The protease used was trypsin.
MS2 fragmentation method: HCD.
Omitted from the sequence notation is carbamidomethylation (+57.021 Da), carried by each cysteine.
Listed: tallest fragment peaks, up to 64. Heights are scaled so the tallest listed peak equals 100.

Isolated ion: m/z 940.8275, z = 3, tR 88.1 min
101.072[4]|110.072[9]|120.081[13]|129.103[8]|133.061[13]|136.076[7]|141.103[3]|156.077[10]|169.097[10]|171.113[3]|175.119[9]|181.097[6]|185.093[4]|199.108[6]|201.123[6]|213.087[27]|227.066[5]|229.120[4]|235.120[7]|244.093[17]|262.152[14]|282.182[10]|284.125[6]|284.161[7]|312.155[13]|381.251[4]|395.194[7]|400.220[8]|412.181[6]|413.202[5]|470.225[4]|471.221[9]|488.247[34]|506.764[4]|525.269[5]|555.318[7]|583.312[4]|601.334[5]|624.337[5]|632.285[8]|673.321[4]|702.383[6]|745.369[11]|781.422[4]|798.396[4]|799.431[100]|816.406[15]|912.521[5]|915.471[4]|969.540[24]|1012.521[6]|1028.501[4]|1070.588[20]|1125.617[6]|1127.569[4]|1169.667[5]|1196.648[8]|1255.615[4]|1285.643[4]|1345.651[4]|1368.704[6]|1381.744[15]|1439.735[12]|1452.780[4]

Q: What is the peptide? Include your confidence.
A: DQPALVPHSYFIAPDVTGLPTIPESR (almost certain)

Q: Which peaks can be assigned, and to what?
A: 101.072 imm Q, 110.072 imm H, 120.081 imm F, 136.076 imm Y, 141.103 internal PA-28, 169.097 internal PA, 171.113 internal GL, 175.119 y(1), 181.097 internal PT-18, 185.093 internal PD-28, 199.108 internal PT, 201.123 internal VT, 213.087 internal PD, 227.066 b(2)-17, 235.120 internal PH, 244.093 b(2), 262.152 y(2), 282.182 internal PAL, 284.125 internal APD, 312.155 internal PDV, 381.251 internal PALV, 400.220 y(7)^2, 412.181 b(4), 413.202 internal PDVT, 470.225 internal PDVTG, 471.221 y(4)-17, 488.247 y(4), 525.269 b(5), 583.312 internal PDVTGL, 601.334 y(5), 624.337 b(6), 632.285 internal PHSYF, 702.383 y(6), 745.369 internal PHSYFI, 781.422 y(7)-18, 799.431 y(7), 912.521 y(8), 969.540 y(9), 1070.588 y(10), 1169.667 y(11), 1196.648 y(22)-17^2, 1255.615 b(11), 1368.704 b(12), 1381.744 y(13), 1439.735 b(13), 1452.780 y(14)

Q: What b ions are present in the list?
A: b2, b4, b5, b6, b11, b12 and b13.

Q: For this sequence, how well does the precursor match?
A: The m/z calculates to 940.8237, so the error is +4.0 ppm.